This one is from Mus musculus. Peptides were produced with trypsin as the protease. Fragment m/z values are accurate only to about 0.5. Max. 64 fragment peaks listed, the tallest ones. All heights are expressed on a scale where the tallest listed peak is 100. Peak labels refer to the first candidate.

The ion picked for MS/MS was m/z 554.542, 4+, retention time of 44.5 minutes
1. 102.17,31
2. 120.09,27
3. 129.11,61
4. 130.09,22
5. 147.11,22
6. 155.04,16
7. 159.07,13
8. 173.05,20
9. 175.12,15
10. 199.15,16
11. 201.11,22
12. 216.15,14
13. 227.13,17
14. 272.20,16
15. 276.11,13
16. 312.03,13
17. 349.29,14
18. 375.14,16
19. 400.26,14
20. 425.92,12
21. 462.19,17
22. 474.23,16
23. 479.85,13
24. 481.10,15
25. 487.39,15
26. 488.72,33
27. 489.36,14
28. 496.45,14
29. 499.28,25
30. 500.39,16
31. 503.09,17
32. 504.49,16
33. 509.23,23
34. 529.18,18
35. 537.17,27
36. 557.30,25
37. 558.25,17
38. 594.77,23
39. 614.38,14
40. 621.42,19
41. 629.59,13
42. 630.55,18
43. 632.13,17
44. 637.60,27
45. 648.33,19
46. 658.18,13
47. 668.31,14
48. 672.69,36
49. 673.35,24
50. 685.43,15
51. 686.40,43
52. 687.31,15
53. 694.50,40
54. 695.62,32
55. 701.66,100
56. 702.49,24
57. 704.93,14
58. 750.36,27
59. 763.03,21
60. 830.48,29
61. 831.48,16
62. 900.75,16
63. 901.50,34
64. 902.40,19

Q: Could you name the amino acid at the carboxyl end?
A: Arginine, R.

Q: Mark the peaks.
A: y1 at 175.12, y2 at 272.20, y3 at 400.26, y5 at 614.38, y7 at 830.48, y8 at 901.50, y13(2+) at 694.50, y14(2+) at 763.03, y16(2+) at 900.75, y18(3+) at 672.69, b2 at 201.11, b6-H2O at 673.35, a2 at 173.05, y6 or y19(3+) at 701.66, F immonium at 120.09, y7+i at 831.48, y8+i at 902.40

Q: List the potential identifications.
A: LSSQQFHEAASKAESTIKPR, very strong, 99%

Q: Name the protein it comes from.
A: MICOS complex subunit Mic25 (Chchd6, Q91VN4), residues 210 to 229.

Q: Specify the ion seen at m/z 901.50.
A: The identity of the m/z 901.50 peak is y8: the last 8 residues (AESTIKPR), charge 1+.